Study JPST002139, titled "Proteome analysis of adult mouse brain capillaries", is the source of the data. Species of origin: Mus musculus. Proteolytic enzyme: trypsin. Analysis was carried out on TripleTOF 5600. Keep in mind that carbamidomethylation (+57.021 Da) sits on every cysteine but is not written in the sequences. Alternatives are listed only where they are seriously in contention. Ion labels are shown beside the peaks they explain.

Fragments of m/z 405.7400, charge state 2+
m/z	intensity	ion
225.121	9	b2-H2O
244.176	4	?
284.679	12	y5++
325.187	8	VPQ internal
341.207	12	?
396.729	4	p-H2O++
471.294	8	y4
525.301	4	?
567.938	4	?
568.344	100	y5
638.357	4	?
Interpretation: ELPVPQK, 90%
Chemical formula: C37H63N9O11; Calculated monoisotopic mass: 809.4647 Da; Error: +0.9 ppm; Intensity explained: 83%; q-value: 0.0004; Taxon: Mus musculus; Measured neutral mass: 809.465 Da